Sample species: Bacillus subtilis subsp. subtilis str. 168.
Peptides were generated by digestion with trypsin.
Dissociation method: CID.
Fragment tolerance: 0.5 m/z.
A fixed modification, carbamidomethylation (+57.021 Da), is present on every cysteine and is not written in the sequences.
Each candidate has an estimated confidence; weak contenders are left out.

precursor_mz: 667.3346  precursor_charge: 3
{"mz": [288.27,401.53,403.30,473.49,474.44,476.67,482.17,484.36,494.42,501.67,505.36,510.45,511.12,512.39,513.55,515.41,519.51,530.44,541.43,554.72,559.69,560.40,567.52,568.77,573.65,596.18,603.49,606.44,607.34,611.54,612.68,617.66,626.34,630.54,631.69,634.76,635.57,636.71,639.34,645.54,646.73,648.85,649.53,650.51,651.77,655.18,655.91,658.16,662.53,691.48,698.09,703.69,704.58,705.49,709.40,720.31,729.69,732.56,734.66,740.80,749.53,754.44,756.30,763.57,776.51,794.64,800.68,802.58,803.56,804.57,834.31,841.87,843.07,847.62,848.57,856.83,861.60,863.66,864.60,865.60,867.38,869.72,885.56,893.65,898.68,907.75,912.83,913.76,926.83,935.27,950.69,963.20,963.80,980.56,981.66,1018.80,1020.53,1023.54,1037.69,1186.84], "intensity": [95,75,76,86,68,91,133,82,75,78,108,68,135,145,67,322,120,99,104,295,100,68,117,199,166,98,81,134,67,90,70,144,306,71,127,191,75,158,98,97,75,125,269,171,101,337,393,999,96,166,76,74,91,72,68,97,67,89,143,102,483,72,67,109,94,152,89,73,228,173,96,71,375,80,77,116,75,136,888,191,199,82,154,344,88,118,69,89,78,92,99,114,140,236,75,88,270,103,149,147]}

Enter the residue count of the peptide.
17 amino acid residues.

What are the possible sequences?
WEDLHGEIGVDSFNLLR
Probability correct: 99%
Lower-ranked matches: nothing close

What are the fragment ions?
y2 288.27, a3 403.30, y9^2+ 511.12, y4 515.41, b9^2+ 519.51, y10^2+ 567.52, b10^2+ 568.77, b11^2+ 626.34, y5 662.53, y6 749.53, b14^2+ 800.68, y15^2+ 843.07, y7 864.60, y7 13C 865.60, b7 867.38, y16^2+ 907.75, b16^2+ 913.76, b8 980.56, b8 13C 981.66, y9 1020.53

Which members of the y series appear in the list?
y2, y4, y5, y6, y7, y9, y10, y15 and y16.

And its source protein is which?
SPbeta prophage-derived uncharacterized protein YopJ (yopJ, O31928), residues 10 to 26.

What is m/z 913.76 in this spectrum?
The ion at m/z 913.76 is b16^2+, corresponding to the first 16 residues (WEDLHGEIGVDSFNLL), charge 2+.